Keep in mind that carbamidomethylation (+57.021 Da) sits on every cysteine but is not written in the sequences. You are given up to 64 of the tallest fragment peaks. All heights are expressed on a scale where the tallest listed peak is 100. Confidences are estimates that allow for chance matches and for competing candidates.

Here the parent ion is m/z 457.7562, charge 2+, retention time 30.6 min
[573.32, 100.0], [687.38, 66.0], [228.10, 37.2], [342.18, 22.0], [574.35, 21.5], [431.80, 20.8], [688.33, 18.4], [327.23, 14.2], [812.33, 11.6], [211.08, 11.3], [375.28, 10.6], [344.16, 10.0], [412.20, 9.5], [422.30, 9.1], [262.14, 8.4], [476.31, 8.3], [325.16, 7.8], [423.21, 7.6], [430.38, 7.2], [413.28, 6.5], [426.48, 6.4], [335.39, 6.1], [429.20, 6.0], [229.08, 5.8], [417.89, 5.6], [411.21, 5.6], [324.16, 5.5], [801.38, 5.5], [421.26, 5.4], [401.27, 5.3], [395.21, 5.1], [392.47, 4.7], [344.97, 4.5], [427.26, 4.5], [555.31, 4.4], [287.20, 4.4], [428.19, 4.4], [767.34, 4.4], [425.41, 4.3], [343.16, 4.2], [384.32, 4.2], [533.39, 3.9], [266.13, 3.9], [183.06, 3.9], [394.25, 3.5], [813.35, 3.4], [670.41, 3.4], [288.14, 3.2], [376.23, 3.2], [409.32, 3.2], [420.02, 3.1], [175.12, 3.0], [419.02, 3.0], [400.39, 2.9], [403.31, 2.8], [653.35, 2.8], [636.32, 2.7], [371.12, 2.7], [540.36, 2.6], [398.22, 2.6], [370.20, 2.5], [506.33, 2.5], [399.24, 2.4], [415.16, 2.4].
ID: LNNPTLSR
Posterior probability: 99%
Calculated monoisotopic mass: 913.4981 Da
Matched intensity: 63%
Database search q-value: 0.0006
Ions assigned:
175.12	y1
262.14	y2
375.28	y3
476.31	y4
573.32	y5
687.38	y6
344.16	y6++
801.38	y7
228.10	b2
342.18	b3
540.36	b5
653.35	b6
555.31	y5-H2O
211.08	b2-NH3
324.16	b3-H2O
325.16	b3-NH3
421.26	b4-H2O
422.30	b4-NH3
636.32	b6-NH3
376.23	y3 iso1
574.35	y5 iso1
688.33	y6 iso1

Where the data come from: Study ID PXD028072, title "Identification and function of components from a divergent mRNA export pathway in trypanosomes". The sample originates from Trypanosoma cruzi Dm28c. Recorded for this sample: strain: Dm28c; treatment: pull-down bait TcSub2. Enzyme: trypsin. Instrument of acquisition: LTQ Orbitrap XL ETD. The fragment scans are low resolution (about ±0.5 m/z).